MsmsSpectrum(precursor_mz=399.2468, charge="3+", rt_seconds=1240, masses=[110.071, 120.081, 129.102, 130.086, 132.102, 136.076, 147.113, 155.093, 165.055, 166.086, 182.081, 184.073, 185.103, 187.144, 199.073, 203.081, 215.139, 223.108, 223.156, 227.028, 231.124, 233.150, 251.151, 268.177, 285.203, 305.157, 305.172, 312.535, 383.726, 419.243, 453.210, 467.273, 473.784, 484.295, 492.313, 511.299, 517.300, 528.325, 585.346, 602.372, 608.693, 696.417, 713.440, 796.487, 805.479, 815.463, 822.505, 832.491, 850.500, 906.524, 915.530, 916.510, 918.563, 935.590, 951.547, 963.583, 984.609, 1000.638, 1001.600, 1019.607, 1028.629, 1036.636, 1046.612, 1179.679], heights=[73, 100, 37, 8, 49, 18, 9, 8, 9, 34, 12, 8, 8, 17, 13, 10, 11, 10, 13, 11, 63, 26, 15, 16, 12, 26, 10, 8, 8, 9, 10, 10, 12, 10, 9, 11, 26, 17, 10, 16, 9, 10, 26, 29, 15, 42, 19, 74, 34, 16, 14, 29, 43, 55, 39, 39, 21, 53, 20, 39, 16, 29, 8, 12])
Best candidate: KRKDGKHLTL
Probability: 0.99
Modified residues: none | Chemical formula: C52H94N18O14 | Calculated monoisotopic mass: 1194.7197 Da | Taxon: Homo sapiens | Neutral mass: 1194.719 Da
Peak assignments:
110.071 → imm H
132.102 → y1
215.139 → y2-H2O
233.150 → y2
268.177 → b2-NH3
285.203 → b2
473.784 → b8-NH3++
511.299 → b4-NH3
528.325 → b4
585.346 → b5
696.417 → b6-NH3
713.440 → b6
822.505 → a7
832.491 → b7-H2O
850.500 → b7
935.590 → a8
963.583 → b8
1046.612 → b9-H2O

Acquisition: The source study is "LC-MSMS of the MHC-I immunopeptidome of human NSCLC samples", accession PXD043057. Sample source (organism): Homo sapiens. Sample conditions: material: lung tumor tissue; clinical group: non-small cell lung carcinoma; extract: MHC class I immunoprecipitation (W6/32), eluted peptides. The workflow contained no protease digestion step. Measurements were performed with orbitrap as the instrument.